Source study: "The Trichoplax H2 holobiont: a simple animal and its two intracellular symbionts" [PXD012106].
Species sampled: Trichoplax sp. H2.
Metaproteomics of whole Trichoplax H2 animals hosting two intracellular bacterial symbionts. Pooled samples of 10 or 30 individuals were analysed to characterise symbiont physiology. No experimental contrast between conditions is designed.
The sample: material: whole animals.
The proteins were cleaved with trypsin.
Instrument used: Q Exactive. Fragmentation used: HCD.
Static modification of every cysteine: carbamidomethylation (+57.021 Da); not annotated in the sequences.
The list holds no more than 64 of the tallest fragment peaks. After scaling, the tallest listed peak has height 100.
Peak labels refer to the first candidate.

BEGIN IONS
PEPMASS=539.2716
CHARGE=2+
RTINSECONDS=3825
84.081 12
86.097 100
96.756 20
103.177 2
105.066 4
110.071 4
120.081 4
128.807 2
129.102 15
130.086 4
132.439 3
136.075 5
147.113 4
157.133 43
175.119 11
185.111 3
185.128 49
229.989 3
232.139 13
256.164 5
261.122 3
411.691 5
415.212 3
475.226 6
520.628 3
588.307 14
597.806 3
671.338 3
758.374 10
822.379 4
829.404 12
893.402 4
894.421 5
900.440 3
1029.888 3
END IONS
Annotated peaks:
175.119,y1
232.139,y2
475.226,y4
588.307,y5
822.379,y7
411.691,y7^2+
893.402,y8
185.128,b2
256.164,b3
758.374,y7-CH4SO
157.133,a2
86.097,imm. L/I
Call: IAASM(+15.99)LNEGR [very high, 99%]
Mods: oxidation on M5 | Molecular formula: C43H76N14O16S | Backbone bonds with an ion: 6 of 9 | Observed mass: 1076.529 Da